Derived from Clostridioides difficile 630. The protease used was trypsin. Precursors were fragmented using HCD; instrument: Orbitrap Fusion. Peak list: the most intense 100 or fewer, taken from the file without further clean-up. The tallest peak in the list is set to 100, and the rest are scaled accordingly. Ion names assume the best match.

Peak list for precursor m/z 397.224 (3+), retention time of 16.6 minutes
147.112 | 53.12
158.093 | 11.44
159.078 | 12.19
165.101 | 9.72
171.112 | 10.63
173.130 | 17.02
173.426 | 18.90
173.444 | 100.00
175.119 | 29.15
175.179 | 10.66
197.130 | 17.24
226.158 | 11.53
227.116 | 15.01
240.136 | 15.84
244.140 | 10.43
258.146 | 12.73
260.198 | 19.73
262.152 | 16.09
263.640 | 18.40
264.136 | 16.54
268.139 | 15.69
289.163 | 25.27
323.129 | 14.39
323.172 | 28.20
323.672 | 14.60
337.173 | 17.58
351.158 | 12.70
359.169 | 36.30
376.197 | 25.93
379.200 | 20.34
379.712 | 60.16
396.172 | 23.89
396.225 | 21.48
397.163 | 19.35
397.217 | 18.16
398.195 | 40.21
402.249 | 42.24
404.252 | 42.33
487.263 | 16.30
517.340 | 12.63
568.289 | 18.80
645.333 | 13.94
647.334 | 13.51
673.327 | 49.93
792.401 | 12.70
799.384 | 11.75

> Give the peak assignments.
- y1, 147.112
- b2-17, 227.116
- internal IGS-18, 240.136
- b2, 244.140
- internal IGS, 258.146
- y2, 260.198
- b5-18^2, 263.640
- b5-17^2, 264.136
- b6^2, 337.173
- b3, 359.169
- y4, 404.252
- b4, 487.263
- y5, 517.340
- a6, 645.333
- b6, 673.327

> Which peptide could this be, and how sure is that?
SRDKGEIGSIK (confidence 99%)

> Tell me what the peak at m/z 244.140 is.
For m/z 244.140, the assignment is b2: the first 2 residues (SR), charge 1+.

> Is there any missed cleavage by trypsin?
2 left uncut: after R2 and K4.

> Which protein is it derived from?
Threonine--tRNA ligase (thrS, Q189B8), residues 608 to 618.

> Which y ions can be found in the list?
y1, y2, y4 and y5.